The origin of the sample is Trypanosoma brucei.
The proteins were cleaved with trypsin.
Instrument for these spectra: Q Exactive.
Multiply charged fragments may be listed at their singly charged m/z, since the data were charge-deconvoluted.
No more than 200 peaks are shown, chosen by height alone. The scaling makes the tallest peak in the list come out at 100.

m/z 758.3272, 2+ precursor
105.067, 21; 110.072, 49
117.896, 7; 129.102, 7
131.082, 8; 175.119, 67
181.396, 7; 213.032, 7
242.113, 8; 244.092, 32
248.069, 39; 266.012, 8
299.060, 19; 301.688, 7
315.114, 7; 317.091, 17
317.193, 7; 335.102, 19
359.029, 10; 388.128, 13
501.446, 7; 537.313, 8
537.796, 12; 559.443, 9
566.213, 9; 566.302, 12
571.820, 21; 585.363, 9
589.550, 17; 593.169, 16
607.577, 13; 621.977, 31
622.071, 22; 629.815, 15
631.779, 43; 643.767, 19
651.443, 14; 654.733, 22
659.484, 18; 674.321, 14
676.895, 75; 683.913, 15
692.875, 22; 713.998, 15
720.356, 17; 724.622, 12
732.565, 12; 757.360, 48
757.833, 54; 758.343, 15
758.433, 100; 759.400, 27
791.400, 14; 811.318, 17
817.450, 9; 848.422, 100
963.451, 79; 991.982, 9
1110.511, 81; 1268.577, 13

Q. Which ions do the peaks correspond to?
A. 175.119 is y1 | 244.092 is int(DGA) | 248.069 is b2 | 317.091 is b3-H2O | 317.193 is y3 | 335.102 is b3 | 388.128 is b4-H2O | 720.356 is y7 | 791.400 is y8 | 848.422 is y9 | 963.451 is y10 | 1110.511 is y11 | 1268.577 is y13

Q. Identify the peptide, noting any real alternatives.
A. SC(cam)SAFDGATSSQAAR [firm, 99%]